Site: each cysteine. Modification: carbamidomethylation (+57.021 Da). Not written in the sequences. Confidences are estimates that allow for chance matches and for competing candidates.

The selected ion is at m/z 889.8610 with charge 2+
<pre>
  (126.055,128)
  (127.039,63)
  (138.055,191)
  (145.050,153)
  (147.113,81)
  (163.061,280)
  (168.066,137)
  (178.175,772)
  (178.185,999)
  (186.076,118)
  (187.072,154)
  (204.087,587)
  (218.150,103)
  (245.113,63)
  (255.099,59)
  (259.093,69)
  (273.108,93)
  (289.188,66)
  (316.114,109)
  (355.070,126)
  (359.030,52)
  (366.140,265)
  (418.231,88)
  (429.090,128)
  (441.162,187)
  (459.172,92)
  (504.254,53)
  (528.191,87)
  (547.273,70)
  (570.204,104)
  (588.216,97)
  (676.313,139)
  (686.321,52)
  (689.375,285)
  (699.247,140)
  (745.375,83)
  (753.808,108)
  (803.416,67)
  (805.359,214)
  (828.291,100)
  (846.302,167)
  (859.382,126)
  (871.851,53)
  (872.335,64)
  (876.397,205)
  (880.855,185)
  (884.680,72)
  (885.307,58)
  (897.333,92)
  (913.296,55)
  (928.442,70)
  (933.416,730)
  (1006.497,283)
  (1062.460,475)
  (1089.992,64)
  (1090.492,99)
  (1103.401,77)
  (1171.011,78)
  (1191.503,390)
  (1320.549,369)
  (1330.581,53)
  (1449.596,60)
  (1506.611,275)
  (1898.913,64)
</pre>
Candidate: E(me)EGEEEEGAEEEEAAK (toss-up, 55%); alternatively EE(me)GEEEEGAEEEEAAK (long shot, 35%)
Too few site-determining ions to place the modification firmly.
Assignments (best match): y1+ at 147.113 | y2+ at 218.150 | y3+ at 289.188 | y4+ at 418.231 | y5+ at 547.273 | y6+ at 676.313 | y7+ at 805.359 | y8+ at 876.397 | y9+ at 933.416 | y10+ at 1062.460 | y11+ at 1191.503 | y12+ at 1320.549 | y13+ at 1449.596 | y14+ at 1506.611 | y14++ at 753.808 | b2+ at 273.108 | b4+ at 459.172 | b5+ at 588.216 | b7+ at 846.302 | b10+ at 1103.401 | b2-H2O+ at 255.099 | b4-H2O+ at 441.162 | b5-H2O+ at 570.204 | b6-H2O+ at 699.247 | b7-H2O+ at 828.291 | b8-H2O+ at 885.307 | a2+ at 245.113 | p-H2O++ at 880.855 | int EG at 187.072 | int EE at 259.093 | int EGE at 316.114

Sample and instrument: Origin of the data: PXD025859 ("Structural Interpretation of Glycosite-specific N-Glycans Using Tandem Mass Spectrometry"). The sample: organism: Mus musculus; material: brain; treatment: fucosidase. enzyme=trypsin. Fragmentation was carried out by HCD, with Orbitrap Fusion Lumos as the instrument.